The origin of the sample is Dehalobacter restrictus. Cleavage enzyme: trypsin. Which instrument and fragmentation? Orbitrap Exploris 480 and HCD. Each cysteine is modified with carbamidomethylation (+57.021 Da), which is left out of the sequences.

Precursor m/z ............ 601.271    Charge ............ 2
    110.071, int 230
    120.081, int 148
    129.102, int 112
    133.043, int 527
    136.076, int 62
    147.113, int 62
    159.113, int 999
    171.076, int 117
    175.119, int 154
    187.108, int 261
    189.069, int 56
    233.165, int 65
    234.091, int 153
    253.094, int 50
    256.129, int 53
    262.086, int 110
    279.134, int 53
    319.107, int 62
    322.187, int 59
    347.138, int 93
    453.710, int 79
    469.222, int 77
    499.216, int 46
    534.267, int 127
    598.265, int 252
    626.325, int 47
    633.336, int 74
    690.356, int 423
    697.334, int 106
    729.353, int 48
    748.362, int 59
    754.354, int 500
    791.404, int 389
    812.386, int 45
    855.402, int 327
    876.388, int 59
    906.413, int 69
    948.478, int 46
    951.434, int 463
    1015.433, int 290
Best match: SVCTGVEM(ox)FR (firm)
PTMs: oxidation on M8 | Theoretical neutral mass: 1200.5267 Da | Share of listed intensity explained: 81% | Bonds covered: 8 of 9 | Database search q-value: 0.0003 | From protein: Elongation factor Tu (tuf, A0A857DGL7) | Location: 260-269 | Measured neutral mass: 1200.527 Da | Order not fixed by the main ion series: S1-V2
Peaks accounted for:
  175.119 y1+
  322.187 y2+
  469.222 y3+
  598.265 y4+
  697.334 y5+
  754.354 y6+
  855.402 y7+
  1015.433 y8+
  187.108 b2+
  347.138 b3+
  534.267 y4-CH4SO+
  633.336 y5-CH4SO+
  690.356 y6-CH4SO+
  791.404 y7-CH4SO+
  951.434 y8-CH4SO+
  499.216 y8-H2O++
  159.113 a2+
  234.091 internal CT-CO
  262.086 internal CT
  319.107 internal CTG
  120.081 Imm-F
  133.043 Imm-C(cam)